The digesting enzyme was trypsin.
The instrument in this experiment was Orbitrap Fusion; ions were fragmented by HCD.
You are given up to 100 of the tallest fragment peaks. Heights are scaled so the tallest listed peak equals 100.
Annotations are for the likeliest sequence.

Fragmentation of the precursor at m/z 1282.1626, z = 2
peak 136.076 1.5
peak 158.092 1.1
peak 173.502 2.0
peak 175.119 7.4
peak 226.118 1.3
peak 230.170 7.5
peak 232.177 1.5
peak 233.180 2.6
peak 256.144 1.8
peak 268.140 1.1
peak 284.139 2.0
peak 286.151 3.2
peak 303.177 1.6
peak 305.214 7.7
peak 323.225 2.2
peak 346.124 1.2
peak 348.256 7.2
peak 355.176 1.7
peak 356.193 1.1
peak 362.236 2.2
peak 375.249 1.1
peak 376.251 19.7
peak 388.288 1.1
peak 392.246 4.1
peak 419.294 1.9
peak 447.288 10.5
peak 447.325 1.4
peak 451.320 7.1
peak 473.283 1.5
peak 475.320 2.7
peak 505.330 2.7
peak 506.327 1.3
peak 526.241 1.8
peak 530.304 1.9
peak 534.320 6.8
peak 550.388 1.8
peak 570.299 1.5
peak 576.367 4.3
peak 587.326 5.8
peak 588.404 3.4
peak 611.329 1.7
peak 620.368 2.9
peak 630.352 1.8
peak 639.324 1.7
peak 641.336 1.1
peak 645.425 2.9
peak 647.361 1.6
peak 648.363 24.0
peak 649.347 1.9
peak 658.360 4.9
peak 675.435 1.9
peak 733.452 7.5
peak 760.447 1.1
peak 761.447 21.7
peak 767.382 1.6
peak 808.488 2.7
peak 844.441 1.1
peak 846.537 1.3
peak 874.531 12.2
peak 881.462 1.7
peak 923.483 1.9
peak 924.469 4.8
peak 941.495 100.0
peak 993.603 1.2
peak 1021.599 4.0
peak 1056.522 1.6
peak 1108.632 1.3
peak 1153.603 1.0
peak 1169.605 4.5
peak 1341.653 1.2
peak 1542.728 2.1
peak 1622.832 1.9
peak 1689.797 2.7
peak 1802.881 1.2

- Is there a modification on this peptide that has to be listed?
  Yep: a TMTpro tag on the N-terminus.

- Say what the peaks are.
  175.119 [y1 +R], 303.177 [y2 +Q], 473.283 [y4 +GI], 530.304 [y5 +G], 587.326 [y6 +G], 658.360 [y7 +A], 844.441 [y8 +W], 941.495 [y9 +P], 1056.522 [y10 +D], 1169.605 [y11 +L], 1341.653 [y13 +GD], 1542.728 [y15 +SN], 1689.797 [y16 +F], 1802.881 [y17 +I], 376.251 [b1 +(tmtpro)-A], 447.288 [b2 +A], 534.320 [b3 +S], 648.363 [b4 +N], 761.447 [b5 +I], 874.531 [b6 +I], 1021.599 [b7 +F], 1108.632 [b8 +S], 1622.832 [b13], 158.092 [y1-NH3], 286.151 [y2-NH3], 570.299 [y6-NH3], 641.336 [y7-NH3], 924.469 [y9-NH3], 630.352 [b4-H2O], 348.256 [a1], 419.294 [a2], 506.327 [a3], 620.368 [a4], 733.452 [a5], 846.537 [a6], 993.603 [a7], 256.144 [internal PW-CO], 284.139 [internal PW], 355.176 [internal PWA], 356.193 [internal GGIQ], 526.241 [internal PWAGGG], 305.214 [intact tag]

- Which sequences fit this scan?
  (tmtpro)-AASNIIFSNGDLDPWAGGGIQR (confidence 99%)

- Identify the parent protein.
  Dipeptidyl peptidase 2 (Dpp7, Q9EPB1), residues 416 to 437.

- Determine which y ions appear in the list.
  y1, y2, y4, y5, y6, y7, y8, y9, y10, y11, y13, y15, y16 and y17.

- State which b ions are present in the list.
  b1, b2, b3, b4, b5, b6, b7, b8 and b13.